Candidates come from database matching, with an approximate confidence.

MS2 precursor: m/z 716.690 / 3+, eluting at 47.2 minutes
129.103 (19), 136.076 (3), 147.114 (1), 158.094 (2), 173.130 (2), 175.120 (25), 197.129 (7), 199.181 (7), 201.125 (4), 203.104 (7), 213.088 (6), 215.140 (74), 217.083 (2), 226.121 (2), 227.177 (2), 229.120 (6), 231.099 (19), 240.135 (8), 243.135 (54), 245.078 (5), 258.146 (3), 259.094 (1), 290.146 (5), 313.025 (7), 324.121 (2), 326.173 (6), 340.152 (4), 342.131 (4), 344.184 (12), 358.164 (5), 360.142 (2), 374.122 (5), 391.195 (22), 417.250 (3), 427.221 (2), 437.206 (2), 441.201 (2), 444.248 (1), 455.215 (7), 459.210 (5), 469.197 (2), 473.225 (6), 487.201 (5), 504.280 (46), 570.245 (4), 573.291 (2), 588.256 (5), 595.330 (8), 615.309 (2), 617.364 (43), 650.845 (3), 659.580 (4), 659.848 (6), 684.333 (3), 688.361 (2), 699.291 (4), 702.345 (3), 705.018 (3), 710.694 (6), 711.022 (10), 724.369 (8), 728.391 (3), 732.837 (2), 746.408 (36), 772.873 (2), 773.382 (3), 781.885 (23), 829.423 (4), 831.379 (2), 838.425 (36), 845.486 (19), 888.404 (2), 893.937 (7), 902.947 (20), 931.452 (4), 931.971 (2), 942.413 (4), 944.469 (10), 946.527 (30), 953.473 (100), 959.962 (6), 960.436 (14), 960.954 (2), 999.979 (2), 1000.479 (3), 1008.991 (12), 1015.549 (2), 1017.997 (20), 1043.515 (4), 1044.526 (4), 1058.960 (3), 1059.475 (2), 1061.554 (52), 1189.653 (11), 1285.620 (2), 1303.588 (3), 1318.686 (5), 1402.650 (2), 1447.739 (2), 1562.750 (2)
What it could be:
#1 LETELDEEKN[+0.9840]TVELLTDR [90%]
PTMs: deamidation on N10
Formula: C90H150N22O38
Calculated monoisotopic mass: 2147.0481 Da
Backbone bonds with an ion: 17 of 17
Precursor neutral mass: 2147.048 Da
Ions assigned: 175.120 y1, 290.146 y2, 391.195 y3, 504.280 y4, 617.364 y5, 746.408 y6, 845.486 y7, 946.527 y8, 1061.554 y9, 1189.653 y10, 595.330 y10²⁺, 1318.686 y11, 659.848 y11²⁺, 1447.739 y12, 724.369 y12²⁺, 1562.750 y13, 781.885 y13²⁺, 838.425 y14²⁺, 902.947 y15²⁺, 953.473 y16²⁺, 1017.997 y17²⁺, 243.135 b2, 344.184 b3, 473.225 b4, 1303.588 b11, 1402.650 b12, 158.094 y1-NH3, 728.391 y6-H2O, 1044.526 y9-NH3, 650.845 y11-H2O²⁺, 772.873 y13-H2O²⁺, 773.382 y13-NH3²⁺, 829.423 y14-H2O²⁺, 893.937 y15-H2O²⁺, 944.469 y16-H2O²⁺, 1008.991 y17-H2O²⁺, 326.173 b3-H2O, 455.215 b4-H2O, 215.140 a2, 710.694 precursor-H2O³⁺, 711.022 precursor-NH3³⁺, 173.130 internal-TV-CO, 199.181 internal-LL-CO, 201.125 internal-TV, 203.104 internal-ET-CO, 213.088 internal-ET-H2O, 217.083 internal-N[+0.9840]T, 227.177 internal-LL, 229.120 internal-LD, 231.099 internal-ET, 240.135 internal-EK-H2O, 245.078 internal-DE, 258.146 internal-EK, 259.094 internal-EE, 340.152 internal-ELD-H2O, 342.131 internal-ETE-H2O, 358.164 internal-ELD, 360.142 internal-ETE, 374.122 internal-DEE, 444.248 internal-KN[+0.9840]TV, 459.210 internal-TELD

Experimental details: Sample source (organism): Homo sapiens. Proteolytic enzyme: trypsin. Fragmentation method: HCD.